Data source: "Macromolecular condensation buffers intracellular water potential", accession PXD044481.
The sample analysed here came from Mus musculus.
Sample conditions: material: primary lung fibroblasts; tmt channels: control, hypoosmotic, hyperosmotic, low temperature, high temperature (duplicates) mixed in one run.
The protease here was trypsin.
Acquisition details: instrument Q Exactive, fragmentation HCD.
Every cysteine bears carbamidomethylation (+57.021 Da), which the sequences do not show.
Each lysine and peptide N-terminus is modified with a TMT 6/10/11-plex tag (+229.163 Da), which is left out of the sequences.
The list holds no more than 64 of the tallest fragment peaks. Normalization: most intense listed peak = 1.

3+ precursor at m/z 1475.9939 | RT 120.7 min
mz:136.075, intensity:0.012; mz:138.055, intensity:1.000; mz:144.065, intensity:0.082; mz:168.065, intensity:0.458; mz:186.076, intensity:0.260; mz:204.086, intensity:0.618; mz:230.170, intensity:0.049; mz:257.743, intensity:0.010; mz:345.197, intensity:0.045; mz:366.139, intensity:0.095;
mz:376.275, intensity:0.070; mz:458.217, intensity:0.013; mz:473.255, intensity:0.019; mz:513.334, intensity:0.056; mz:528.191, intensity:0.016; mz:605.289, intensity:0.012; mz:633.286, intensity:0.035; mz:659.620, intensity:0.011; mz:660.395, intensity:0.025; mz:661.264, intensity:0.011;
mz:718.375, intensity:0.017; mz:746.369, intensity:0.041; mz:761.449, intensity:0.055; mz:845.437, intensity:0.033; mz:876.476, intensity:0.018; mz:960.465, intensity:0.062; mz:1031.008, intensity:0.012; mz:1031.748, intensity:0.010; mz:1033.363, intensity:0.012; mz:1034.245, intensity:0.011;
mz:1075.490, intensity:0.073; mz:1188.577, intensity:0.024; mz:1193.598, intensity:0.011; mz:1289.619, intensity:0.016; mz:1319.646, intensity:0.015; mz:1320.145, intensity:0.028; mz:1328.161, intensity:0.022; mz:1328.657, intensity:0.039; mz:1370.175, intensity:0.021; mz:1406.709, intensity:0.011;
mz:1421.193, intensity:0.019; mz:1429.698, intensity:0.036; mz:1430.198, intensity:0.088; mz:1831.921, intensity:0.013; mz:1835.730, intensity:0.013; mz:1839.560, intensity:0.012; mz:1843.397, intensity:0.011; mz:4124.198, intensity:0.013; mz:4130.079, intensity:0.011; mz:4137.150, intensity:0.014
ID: DQCIVDDITYNVNDTFHK plus an N-glycan near 1769 Da; its composition is open, taking the precursor as the M+2 isotope peak 0.90
Neutral mass: 4424.960 Da
Annotated peaks: [(376.28, "y1"), (513.33, "y2"), (761.45, "y4"), (876.48, "y5"), (345.20, "b1"), (473.26, "b2"), (633.29, "b3"), (746.37, "b4"), (845.44, "b5"), (960.47, "b6"), (1075.49, "b7"), (1188.58, "b8"), (1289.62, "b9"), (605.29, "a3"), (718.38, "a4"), (138.06, "ox HexNAc fragment"), (144.07, "ox HexNAc fragment"), (168.07, "ox HexNAc-2H2O"), (186.08, "ox HexNAc-H2O"), (204.09, "ox HexNAc"), (366.14, "ox HexHexNAc"), (528.19, "ox Hex2HexNAc"), (1328.16, "Y0++"), (1429.70, "Y1++"), (136.08, "imm. Y"), (230.17, "whole tag"), (1328.66, "Y0++ isotope"), (1430.20, "Y1++ isotope")]